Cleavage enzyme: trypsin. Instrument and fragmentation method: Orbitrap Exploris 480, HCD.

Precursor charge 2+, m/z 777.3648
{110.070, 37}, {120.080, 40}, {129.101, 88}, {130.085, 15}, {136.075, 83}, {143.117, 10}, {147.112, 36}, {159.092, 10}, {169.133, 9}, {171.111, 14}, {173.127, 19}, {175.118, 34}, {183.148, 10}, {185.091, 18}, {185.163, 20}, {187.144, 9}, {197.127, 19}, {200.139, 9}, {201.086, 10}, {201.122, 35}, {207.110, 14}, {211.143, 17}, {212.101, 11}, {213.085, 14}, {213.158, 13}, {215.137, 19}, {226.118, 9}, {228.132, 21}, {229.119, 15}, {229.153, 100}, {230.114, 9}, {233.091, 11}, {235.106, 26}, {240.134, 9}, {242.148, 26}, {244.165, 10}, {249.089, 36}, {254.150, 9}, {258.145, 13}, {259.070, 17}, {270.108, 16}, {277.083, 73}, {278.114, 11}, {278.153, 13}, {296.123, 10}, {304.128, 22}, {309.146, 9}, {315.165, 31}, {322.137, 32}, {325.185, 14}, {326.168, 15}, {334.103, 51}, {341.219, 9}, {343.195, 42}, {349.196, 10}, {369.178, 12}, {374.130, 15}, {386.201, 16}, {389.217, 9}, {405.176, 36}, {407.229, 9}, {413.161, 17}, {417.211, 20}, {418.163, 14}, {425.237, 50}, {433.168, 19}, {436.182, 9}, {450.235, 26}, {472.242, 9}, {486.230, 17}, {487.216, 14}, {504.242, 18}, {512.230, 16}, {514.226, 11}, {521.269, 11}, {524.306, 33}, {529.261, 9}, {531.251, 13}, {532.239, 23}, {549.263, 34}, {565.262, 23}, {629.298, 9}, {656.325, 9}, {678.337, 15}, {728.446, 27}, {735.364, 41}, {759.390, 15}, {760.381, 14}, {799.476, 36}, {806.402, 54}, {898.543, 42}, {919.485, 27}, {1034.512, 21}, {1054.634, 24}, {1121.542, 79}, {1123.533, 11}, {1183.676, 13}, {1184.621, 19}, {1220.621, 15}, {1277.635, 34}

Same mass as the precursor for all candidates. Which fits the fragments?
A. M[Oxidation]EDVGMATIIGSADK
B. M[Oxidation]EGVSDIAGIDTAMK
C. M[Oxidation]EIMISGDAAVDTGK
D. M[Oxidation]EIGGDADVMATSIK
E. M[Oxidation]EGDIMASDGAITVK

B, M[Oxidation]EGVSDIAGIDTAMK.

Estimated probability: 0.99
Identified fragments:
129.101	y1-H2O
130.085	y1-NH3
147.112	y1
213.085	b2-CH4SO
249.089	a2
259.070	b2-H2O
270.108	b3-CH4SO
277.083	b2
278.153	y2
304.128	int(TAM)
334.103	b3
405.176	a4
433.168	b4
450.235	y4
565.262	y5
678.337	y6
735.364	y7
806.402	y8
919.485	y9
1034.512	y10
1121.542	y11
1220.621	y12
1277.635	y13
Likely co-fragmented peptide: AAVEEGVVAGGGVALVR [z=2] - y1 175.118, b3 242.148, b7 656.325, y9 799.476, y10 898.543, y12 1054.634, y13 1183.676